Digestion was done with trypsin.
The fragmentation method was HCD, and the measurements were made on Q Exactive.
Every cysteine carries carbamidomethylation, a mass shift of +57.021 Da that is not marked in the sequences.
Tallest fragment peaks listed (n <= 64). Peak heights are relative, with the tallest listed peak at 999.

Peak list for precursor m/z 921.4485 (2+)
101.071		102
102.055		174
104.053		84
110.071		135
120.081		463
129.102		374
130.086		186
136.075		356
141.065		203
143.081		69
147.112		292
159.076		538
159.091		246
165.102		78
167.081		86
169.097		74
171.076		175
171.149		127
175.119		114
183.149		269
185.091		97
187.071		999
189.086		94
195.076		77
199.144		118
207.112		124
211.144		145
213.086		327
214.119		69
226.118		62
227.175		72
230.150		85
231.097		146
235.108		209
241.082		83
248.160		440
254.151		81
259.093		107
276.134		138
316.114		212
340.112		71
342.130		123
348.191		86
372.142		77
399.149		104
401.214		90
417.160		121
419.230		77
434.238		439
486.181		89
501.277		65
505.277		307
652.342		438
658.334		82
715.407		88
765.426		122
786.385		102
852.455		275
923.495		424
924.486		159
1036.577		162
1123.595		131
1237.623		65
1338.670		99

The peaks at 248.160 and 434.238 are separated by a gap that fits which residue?
The gap equals 186.078 and corresponds to tryptophan (W), which has a residue mass of 186.079.

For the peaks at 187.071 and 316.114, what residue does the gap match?
Taking the difference yields 129.043, in agreement with glutamate (E), residue mass 129.043.

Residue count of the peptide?
Peptide length = 17 residues.

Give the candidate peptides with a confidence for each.
* GEETSTNSIASIFAWTK: 99%

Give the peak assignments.
147.112: y1+; 248.160: y2+; 434.238: y3+; 505.277: y4+; 652.342: y5+; 765.426: y6+; 852.455: y7+; 923.495: y8+; 1036.577: y9+; 187.071: b2+; 316.114: b3+; 417.160: b4+; 129.102: y1-H2O+; 130.086: y1-NH3+; 230.150: y2-H2O+; 399.149: b4-H2O+; 486.181: b5-H2O+; 159.076: a2+; 171.076: TS-H2O internal; 189.086: TS internal; 213.086: ET-H2O internal; 231.097: ET internal; 241.082: EE-H2O internal; 259.093: EE internal; 348.191: SIF internal; 419.230: ASIF internal; 102.055: imm E; 120.081: imm F; 159.091: imm W

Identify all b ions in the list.
b2, b3 and b4.

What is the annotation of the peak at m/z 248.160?
m/z 248.160 = y2+; the last 2 residues (TK), charge 1+.

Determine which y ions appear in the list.
y1, y2, y3, y4, y5, y6, y7, y8 and y9.